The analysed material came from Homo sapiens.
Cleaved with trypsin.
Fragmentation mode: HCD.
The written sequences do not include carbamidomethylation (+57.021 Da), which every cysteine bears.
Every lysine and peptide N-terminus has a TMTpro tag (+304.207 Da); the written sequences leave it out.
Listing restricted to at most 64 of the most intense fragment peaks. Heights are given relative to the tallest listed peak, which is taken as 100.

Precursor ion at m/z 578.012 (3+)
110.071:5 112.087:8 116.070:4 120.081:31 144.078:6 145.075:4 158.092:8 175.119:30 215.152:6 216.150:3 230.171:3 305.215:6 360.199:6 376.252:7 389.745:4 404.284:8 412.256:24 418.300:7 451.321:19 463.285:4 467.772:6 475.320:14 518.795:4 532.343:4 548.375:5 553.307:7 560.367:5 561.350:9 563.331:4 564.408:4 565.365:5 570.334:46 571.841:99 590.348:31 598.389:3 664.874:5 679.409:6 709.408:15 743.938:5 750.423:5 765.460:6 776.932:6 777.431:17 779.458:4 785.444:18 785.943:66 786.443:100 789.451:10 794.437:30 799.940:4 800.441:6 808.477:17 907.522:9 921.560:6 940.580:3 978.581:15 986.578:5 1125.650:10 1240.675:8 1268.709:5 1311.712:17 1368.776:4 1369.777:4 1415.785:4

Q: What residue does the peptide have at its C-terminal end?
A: The residue is arginine (R).

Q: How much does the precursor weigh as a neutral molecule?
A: 1731.014 Da, which is the difference m/z − 1.00728 multiplied by 3.

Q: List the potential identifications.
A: VADFGLVRPLGGAR
Assignment confidence: near certain

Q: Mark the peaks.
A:
  175.119 y1+
  360.199 y4+
  570.334 y6+
  571.841 y11++
  664.874 y13++
  404.284 b1+
  475.320 b2+
  590.348 b3+
  794.437 b5+
  907.522 b6+
  743.938 b12++
  779.458 b13++
  158.092 y1-NH3+
  553.307 y6-NH3+
  709.408 y7-NH3+
  808.477 y8-NH3+
  921.560 y9-NH3+
  978.581 y10-NH3+
  1125.650 y11-NH3+
  563.331 y11-NH3++
  1240.675 y12-NH3+
  1311.712 y13-NH3+
  112.087 R-NH3 immonium
  120.081 F immonium
  305.215 whole tag

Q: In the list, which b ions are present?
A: b1, b2, b3, b5, b6, b12 and b13.